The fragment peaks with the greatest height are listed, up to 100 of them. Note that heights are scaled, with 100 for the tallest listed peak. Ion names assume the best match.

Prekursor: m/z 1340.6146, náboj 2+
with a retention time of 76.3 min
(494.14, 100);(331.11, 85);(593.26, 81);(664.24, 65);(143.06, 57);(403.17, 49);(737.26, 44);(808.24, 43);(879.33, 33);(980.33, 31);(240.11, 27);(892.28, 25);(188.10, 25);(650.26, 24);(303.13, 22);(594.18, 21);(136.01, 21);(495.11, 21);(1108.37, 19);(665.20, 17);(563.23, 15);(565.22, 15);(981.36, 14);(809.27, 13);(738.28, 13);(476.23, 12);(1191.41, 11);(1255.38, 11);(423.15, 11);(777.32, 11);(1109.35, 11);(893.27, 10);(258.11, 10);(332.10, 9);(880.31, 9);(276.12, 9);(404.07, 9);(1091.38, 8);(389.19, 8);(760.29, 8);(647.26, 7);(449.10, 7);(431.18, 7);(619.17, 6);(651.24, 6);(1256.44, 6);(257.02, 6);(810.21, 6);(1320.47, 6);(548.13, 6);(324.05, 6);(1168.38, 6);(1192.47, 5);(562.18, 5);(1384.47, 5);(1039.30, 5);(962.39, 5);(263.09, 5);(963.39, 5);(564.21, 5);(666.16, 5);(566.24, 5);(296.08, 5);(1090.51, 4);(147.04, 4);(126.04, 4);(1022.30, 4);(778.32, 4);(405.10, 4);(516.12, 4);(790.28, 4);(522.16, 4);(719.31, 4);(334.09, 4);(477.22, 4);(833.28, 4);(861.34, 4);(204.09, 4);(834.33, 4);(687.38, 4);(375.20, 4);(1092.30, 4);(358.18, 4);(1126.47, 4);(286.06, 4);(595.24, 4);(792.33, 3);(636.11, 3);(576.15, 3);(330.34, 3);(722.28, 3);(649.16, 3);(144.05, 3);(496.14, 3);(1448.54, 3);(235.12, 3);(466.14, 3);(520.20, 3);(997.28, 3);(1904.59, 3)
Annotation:
147.04,y1
276.12,y2
389.19,y3
476.23,y4
563.23,y5
650.26,y6
737.26,y7
808.24,y8
879.33,y9
980.33,y10
1108.37,y11
1384.47,y13
331.11,b2
494.14,b3
593.26,b4
664.24,b5
777.32,b6
892.28,b7
1039.30,b8
1168.38,b9
258.11,y2-H2O
719.31,y7-H2O
790.28,y8-H2O
861.34,y9-H2O
962.39,y10-H2O
1090.51,y11-H2O
1091.38,y11-NH3
576.15,b4-NH3
760.29,b6-NH3
143.06,a1
303.13,a2
466.14,a3
565.22,a4
1255.38,y12 or y22++
136.01,imm Y
477.22,y4 iso1
495.11,b3 iso1
564.21,y5 iso1
594.18,b4 iso1
651.24,y6 iso1
665.20,b5 iso1
738.28,y7 iso1
778.32,b6 iso1
809.27,y8 iso1
880.31,y9 iso1
893.27,b7 iso1
981.36,y10 iso1
1092.30,y11-NH3 iso1
1109.35,y11 iso1
Candidate sequences:
1) [Carbamidomethyl]-LC[Carbamidomethyl]YVALDFEQEM[Oxidation]QTAASSSSLEK 90%
Modifications: carbamidomethylation on the N-terminus, carbamidomethylation on C2 and oxidation on M12 | Error: +3.8 ppm | Intensity explained: 74% | Backbone bonds with an ion: 20 of 22 | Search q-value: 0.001 | Residues the ladder does not order: L1-C2, E11-M12

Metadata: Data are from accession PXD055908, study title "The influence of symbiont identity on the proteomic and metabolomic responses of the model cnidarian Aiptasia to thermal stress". Species of origin: Exaiptasia diaphana. Sample conditions: material: host tissue fraction (symbionts removed). Digestion of the proteins employed trypsin. Instrument: Orbitrap Fusion Lumos (fragmentation by HCD). MS2 resolution: low (0.5 m/z tolerance).